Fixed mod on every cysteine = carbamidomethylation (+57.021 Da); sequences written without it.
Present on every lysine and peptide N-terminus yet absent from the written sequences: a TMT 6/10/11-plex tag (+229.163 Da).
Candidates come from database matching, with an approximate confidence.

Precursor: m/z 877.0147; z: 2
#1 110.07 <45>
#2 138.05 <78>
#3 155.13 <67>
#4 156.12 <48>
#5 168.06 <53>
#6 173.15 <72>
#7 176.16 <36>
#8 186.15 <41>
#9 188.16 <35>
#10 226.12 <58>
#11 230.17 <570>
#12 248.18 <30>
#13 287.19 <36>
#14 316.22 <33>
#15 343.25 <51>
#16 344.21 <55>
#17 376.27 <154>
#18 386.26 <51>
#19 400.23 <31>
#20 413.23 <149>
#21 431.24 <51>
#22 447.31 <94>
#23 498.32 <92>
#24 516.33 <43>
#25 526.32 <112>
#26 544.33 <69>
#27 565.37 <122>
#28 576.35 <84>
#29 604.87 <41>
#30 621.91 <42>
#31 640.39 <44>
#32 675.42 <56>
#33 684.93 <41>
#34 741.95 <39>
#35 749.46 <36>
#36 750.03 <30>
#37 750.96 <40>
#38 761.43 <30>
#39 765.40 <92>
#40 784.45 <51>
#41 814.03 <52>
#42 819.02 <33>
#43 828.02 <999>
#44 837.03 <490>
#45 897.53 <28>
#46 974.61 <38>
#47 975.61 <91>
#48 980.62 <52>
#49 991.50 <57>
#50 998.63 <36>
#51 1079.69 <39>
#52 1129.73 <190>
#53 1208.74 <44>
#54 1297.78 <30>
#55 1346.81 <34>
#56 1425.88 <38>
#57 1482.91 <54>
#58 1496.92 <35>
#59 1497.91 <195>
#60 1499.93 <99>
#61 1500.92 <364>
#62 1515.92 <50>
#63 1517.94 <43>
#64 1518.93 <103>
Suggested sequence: GGS(ph)LPKVEAK [confident, 99%]
PTMs: phosphorylation on S3
Precursor mass error: -0.4 ppm
Bond coverage: 8 of 9
From protein: Nucleophosmin (NPM1, P06748)
Position in protein: 258-267
Measured neutral mass: 1752.015 Da
Peak identities:
230.17 → whole tag
287.19 → b1
316.22 → a2
344.21 → b2
376.27 → y1
413.23 → b3-H3PO4
447.31 → y2
526.32 → b4-H3PO4
565.37 → y6++
576.35 → y3
604.87 → b8-H3PO4++
621.91 → y7++
640.39 → b9-H3PO4++
675.42 → y4
684.93 → y9-H3PO4++
828.02 → precursor-H3PO4++
980.62 → b6-H3PO4
1079.69 → b7-H3PO4
1129.73 → y6
1208.74 → b8-H3PO4

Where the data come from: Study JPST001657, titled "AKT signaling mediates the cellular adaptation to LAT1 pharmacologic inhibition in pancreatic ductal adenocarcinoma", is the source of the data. Origin (species): Homo sapiens. The peptides result from digestion with trypsin. Instrument | Q Exactive.